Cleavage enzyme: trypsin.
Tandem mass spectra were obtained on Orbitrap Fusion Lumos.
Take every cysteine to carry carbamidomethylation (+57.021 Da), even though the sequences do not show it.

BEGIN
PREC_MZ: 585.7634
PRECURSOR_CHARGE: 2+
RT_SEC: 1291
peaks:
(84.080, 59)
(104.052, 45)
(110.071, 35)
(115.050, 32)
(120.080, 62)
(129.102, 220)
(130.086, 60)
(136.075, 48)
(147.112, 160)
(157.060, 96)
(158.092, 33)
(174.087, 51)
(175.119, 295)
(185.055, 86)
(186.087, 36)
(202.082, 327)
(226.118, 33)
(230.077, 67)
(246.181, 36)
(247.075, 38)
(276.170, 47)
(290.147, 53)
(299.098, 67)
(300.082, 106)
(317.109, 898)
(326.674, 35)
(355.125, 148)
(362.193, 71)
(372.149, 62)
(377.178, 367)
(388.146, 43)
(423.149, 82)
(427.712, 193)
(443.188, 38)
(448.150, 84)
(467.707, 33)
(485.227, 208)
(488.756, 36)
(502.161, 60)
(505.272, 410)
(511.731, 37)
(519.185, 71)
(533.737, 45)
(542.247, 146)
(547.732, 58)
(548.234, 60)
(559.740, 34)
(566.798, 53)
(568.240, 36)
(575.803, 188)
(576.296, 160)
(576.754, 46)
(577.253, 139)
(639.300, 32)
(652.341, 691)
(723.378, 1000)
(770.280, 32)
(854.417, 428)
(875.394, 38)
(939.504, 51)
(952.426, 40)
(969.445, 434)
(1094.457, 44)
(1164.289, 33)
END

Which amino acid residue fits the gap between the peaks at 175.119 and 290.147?
Gap of 115.028 observed, consistent with residue mass 115.027 for aspartate (D).

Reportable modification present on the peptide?
No, nothing to report.

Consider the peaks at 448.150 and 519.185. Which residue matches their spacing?
Observed difference: 71.035. Matching residue: alanine (A). Residue mass: 71.037.

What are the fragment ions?
175.119 -> y1, 290.147 -> y2, 377.178 -> y3, 505.272 -> y4, 652.341 -> y5, 326.674 -> y5(2+), 723.378 -> y6, 362.193 -> y6(2+), 854.417 -> y7, 427.712 -> y7(2+), 969.445 -> y8, 485.227 -> y8(2+), 542.247 -> y9(2+), 202.082 -> b2, 317.109 -> b3, 448.150 -> b4, 519.185 -> b5, 158.092 -> y1-NH3, 952.426 -> y8-NH3, 533.737 -> y9-NH3(2+), 185.055 -> b2-NH3, 299.098 -> b3-H2O, 300.082 -> b3-NH3, 502.161 -> b5-NH3, 174.087 -> a2, 576.754 -> precursor-H2O(2+), 577.253 -> precursor-NH3(2+), 230.077 -> internal ND, 247.075 -> internal DM, 276.170 -> internal FK, 84.080 -> immonium K-NH3, 104.052 -> immonium M, 120.080 -> immonium F

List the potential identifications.
- SNDMAFKSDR | 99%

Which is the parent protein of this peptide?
TonB-dependent receptor (CTM58_08615, A0A2M8TW07), residues 291 to 300; number of other genes with the same peptide: 12.